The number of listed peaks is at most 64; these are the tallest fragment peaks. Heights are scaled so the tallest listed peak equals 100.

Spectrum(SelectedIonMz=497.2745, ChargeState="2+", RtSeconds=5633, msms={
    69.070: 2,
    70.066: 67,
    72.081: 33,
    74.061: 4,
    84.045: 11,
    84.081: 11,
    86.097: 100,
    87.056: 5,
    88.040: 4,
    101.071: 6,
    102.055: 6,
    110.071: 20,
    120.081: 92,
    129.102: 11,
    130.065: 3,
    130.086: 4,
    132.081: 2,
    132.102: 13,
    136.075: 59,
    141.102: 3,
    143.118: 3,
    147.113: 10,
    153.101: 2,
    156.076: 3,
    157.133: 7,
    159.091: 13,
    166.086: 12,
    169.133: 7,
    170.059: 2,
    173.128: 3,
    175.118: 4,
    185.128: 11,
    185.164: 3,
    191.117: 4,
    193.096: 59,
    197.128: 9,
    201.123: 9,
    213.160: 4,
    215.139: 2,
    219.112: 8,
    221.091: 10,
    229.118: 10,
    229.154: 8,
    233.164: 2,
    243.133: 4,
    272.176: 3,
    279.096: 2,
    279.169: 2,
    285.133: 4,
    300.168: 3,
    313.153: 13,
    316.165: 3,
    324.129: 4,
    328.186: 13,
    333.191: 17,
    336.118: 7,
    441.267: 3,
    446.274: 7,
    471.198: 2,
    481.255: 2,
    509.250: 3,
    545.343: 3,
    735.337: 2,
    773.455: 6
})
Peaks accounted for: y1+ +K at 147.11, y2+ +W at 333.19, y3+ +L at 446.27, y4+ +V at 545.34, y6+ +DL at 773.46, b2+ +GY at 221.09, b3+ +D at 336.12, y1-H2O+ at 129.10, y1-NH3+ at 130.09, y2-NH3+ at 316.17, a2+ at 193.10, internal LV-CO at 185.16, internal DL-CO at 201.12, internal LV at 213.16, internal DL at 229.12, internal LW-CO at 272.18, internal YD at 279.10, internal LW at 300.17, internal DLV at 328.19, internal DLVL at 441.27, immonium V at 72.08, immonium K-NH3 at 84.08, immonium L/I at 86.10, immonium D at 88.04, immonium Y at 136.08, immonium W at 159.09
Top candidate: GYDLVLWK
Est. probability: 99%
Mods: none | Theoretical neutral mass: 992.5331 Da | Precursor error: +1.3 ppm | Backbone bonds with an ion: 6 of 7 | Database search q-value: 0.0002 | Organism: Danio rerio

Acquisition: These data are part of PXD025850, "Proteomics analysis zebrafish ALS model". Sample source (organism): Danio rerio. Conditions of this sample: material: whole larvae; time: 6 days post fertilization. Protein digestion was performed with trypsin. Spectrometer: Q Exactive.